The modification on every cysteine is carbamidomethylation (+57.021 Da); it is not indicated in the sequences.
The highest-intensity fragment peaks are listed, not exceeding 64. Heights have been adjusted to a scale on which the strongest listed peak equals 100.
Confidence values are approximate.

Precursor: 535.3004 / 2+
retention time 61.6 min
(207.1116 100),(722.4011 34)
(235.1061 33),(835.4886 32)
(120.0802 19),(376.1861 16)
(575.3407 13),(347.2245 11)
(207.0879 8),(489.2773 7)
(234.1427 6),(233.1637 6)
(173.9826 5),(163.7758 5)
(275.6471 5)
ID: SFLFDILSK
ID confidence: 0.99
Modifications: none | Error: +0.7 ppm | Share of listed intensity explained: 89% | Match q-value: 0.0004 | Measured neutral mass: 1068.586 Da
Peak identities:
(207.1116 100) <a2+>,(722.4011 34) <y6+>
(235.1061 33) <b2+>,(835.4886 32) <y7+>
(120.0802 19) <imm F>,(376.1861 16) <LFD internal>
(575.3407 13) <y5+>,(347.2245 11) <y3+>
(207.0879 8) <?>,(489.2773 7) <?>
(234.1427 6) <y2+>,(233.1637 6) <?>
(173.9826 5) <?>,(163.7758 5) <?>
(275.6471 5) <?>

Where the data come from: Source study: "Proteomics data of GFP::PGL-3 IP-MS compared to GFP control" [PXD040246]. Source species: Caenorhabditis elegans. The sample: material: embryos; treatment: heat stress (26 °C); extract: GFP-Trap immunoprecipitation. Protein digestion was performed with trypsin. The instrument was Orbitrap Exploris 480, and the fragmentation method was HCD.